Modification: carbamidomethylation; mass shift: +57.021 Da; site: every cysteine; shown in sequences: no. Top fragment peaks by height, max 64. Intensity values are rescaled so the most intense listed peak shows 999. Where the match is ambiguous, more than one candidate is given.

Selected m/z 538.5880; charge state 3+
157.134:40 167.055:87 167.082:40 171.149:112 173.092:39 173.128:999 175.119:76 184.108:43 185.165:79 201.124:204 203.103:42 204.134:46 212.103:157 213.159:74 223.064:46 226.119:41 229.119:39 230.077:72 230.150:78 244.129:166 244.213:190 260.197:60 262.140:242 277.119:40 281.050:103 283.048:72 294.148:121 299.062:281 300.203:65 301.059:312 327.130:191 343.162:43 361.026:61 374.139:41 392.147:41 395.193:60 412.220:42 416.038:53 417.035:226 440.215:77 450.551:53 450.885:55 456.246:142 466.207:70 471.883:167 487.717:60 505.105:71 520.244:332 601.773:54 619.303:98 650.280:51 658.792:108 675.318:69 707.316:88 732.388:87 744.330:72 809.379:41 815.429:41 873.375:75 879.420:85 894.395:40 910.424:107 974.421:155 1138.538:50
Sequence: SLPNDLTESHPEM[+15.9949]K
How sure: 0.99
Could also be: -
Modifications: oxidation on M13
Calculated monoisotopic mass: 1612.7403 Da
Explained intensity: 52%
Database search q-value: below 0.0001
Taxon: Entamoeba histolytica
Measured neutral mass: 1612.742 Da
Peak assignments: 173.128 is a2; 201.124 is b2; 212.103 is y3++; 230.150 is y2-CH4SO; 277.119 is y2-NH3; 294.148 is y2; 327.130 is internal PND; 343.162 is internal NDL; 374.139 is internal PEM[+15.9949]; 395.193 is b4-NH3; 412.220 is b4; 440.215 is internal LPND; 456.246 is y4-CH4SO; 471.883 is y12+++; 487.717 is y8++; 520.244 is y4; 601.773 is y10++; 650.280 is y11-NH3++; 658.792 is y11++; 675.318 is y12-CH4SO++; 707.316 is y12++; 744.330 is y6; 809.379 is y7-CH4SO; 873.375 is y7; 910.424 is y8-CH4SO; 974.421 is y8; 1138.538 is y10-CH4SO

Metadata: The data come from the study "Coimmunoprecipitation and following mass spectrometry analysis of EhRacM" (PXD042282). The specimen is from Entamoeba histolytica HM-1:IMSS. Conditions of this sample: strain: HM-1:IMSS; material: trophozoites; genotype: HA-EhRacM overexpression; treatment: DSP crosslinking; medium: BIS medium; extract: anti-HA co-immunoprecipitation eluate. Digest: trypsin. Instrument = Orbitrap Fusion Lumos.